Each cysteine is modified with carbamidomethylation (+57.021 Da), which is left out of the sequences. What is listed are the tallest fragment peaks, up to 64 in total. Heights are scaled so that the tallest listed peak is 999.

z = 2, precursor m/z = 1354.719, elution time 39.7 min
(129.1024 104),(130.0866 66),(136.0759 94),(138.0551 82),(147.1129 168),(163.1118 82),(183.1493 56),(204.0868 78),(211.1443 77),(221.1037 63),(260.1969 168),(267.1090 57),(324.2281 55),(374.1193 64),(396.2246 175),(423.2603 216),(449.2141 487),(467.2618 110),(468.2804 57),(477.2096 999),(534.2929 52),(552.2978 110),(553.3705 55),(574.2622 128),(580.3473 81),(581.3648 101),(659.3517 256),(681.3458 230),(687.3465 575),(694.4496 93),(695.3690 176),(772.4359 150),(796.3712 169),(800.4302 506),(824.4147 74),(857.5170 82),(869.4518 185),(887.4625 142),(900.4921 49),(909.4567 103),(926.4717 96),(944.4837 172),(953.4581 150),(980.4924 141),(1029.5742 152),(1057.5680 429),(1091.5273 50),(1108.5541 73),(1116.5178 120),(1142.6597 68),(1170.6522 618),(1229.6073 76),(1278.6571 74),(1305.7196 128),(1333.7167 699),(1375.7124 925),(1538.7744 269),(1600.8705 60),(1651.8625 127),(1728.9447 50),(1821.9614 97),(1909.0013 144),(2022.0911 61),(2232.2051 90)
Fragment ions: 129.1024 [y1-H2O+] | 130.0866 [y1-NH3+] | 136.0759 [immonium Y] | 147.1129 [y1+] | 183.1493 [internal-PL-CO] | 211.1443 [internal-PL] | 260.1969 [y2+] | 267.1090 [internal-EH] | 324.2281 [internal-PLL] | 374.1193 [internal-DEE] | 396.2246 [internal-PGLQ] | 423.2603 [y3+] | 449.2141 [a4+] | 467.2618 [internal-PGLQA] | 468.2804 [internal-PLLSG] | 477.2096 [b4+] | 534.2929 [y4-H2O+] | 552.2978 [y4+] | 574.2622 [b5+] | 580.3473 [internal-PGLQAL] | 581.3648 [internal-PLLSGL] | 659.3517 [a6+] | 681.3458 [y5+] | 687.3465 [b6+] | 772.4359 [a7+] | 796.3712 [y6+] | 800.4302 [b7+] | 869.4518 [b8-H2O+] | 887.4625 [b8+] | 900.4921 [b17++] | 909.4567 [y7+] | 926.4717 [b9-H2O+] | 944.4837 [b9+] | 980.4924 [y8+] | 1029.5742 [a10+] | 1057.5680 [b10+] | 1091.5273 [y9-NH3+] | 1108.5541 [y9+] | 1142.6597 [a11+] | 1170.6522 [b11+] | 1278.6571 [y11+] | 1305.7196 [a12+] | 1333.7167 [b12+] | 1375.7124 [y12+] | 1538.7744 [y13+] | 1600.8705 [b15+] | 1651.8625 [y14+] | 1728.9447 [b16+] | 1821.9614 [y16+] | 1909.0013 [y17+] | 2022.0911 [y18+] | 2232.2051 [y20+]
ID: (pyro)-QVEHPLLSGLLYPGLQALDEEYLK
Confidence in the match: 99%
PTMs: cyclisation to pyroglutamate on the N-terminus; Molecular formula: C126H194N28O38; Bond coverage: 19 of 23; Protein: Tyrosine--tRNA ligase, cytoplasmic (YARS1, P54577); Position in protein: 155-178; Precursor neutral mass: 2707.423 Da

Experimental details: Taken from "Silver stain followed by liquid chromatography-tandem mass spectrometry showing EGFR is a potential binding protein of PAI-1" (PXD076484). organism=Homo sapiens. Proteolysis was carried out with trypsin. Run on Q Exactive Plus, fragmented with HCD.